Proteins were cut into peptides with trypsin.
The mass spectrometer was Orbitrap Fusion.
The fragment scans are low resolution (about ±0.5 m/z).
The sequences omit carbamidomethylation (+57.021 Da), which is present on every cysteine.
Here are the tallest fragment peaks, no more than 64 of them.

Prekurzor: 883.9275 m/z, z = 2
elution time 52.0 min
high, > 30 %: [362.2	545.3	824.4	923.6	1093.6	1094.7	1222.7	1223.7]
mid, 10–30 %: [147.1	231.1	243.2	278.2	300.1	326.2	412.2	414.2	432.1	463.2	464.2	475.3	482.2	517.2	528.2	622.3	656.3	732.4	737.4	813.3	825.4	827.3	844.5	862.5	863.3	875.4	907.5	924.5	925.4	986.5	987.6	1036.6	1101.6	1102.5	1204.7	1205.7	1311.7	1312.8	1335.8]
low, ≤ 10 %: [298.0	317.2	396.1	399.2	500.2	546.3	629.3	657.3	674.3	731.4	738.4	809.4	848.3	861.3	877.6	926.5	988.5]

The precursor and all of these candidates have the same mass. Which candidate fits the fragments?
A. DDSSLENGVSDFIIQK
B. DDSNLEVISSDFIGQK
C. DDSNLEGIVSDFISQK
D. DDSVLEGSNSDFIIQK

DDSNLEGIVSDFISQK (C). How many b and y ions does each candidate match? 3 for A, 8 for B, 17 for C and 2 for D.

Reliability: 99%
Ion assignments: 147.1 [y1] | 231.1 [b2] | 300.1 [b3-18] | 362.2 [y3] | 414.2 [b4-18] | 432.1 [b4] | 475.3 [y4] | 517.2 [a5] | 528.2 [b5-17] | 545.3 [b5] | 546.3 [b5 13C] | 622.3 [y5] | 656.3 [b6-18] | 674.3 [b6] | 731.4 [b7] | 737.4 [y6] | 738.4 [y6 13C] | 824.4 [y7] | 825.4 [y7 13C] | 827.3 [b8-17] | 844.5 [b8] | 923.6 [y8] | 924.5 [y8 13C] | 1036.6 [y9] | 1093.6 [y10] | 1094.7 [y10 13C] | 1204.7 [y11-18] | 1205.7 [y11-18 13C] | 1222.7 [y11] | 1223.7 [y11 13C] | 1335.8 [y12]